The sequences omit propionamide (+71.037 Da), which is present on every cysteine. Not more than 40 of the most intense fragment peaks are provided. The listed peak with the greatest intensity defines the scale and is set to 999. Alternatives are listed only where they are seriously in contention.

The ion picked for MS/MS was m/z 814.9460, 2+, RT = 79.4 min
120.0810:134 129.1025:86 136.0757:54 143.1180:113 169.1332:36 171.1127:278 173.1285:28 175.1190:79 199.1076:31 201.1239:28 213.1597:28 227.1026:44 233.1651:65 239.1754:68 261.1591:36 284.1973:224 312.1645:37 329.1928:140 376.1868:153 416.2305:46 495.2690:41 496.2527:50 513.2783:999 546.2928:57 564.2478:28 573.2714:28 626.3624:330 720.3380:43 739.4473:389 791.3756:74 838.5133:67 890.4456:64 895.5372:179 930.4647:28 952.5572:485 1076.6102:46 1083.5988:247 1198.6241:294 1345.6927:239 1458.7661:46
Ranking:
1. AVIFDMGGVLLPSPGR: 99%
Backbone bonds with an ion: 12 of 15; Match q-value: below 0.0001; Protein's organism: Bos taurus; Neutral mass: 1627.877 Da; Order taken from the database: A1-V2, P12-S13, P14-G15
Ion assignments:
mz,ion
175.1190,y1 +R
329.1928,y3 +PG
513.2783,y5 +PS
626.3624,y6 +L
739.4473,y7 +L
838.5133,y8 +V
895.5372,y9 +G
952.5572,y10 +G
1083.5988,y11 +M
1198.6241,y12 +D
1345.6927,y13 +F
1458.7661,y14 +I
171.1127,b2 +AV
284.1973,b3 +I
546.2928,b5 +FD
791.3756,b8 +MGG
890.4456,b9 +V
312.1645,y3-NH3
495.2690,y5-H2O
496.2527,y5-NH3
143.1180,a2
213.1597,int(VI)
233.1651,int(IF-CO)
261.1591,int(IF)
376.1868,int(IFD)
120.0810,immonium F

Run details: This one is from Bos taurus. Conditions of this sample: strain: German Holstein; material: kidney cortex and medulla; medium: total mixed ration, 15% crude protein. Protease used: trypsin. These spectra were measured on Q Exactive HF.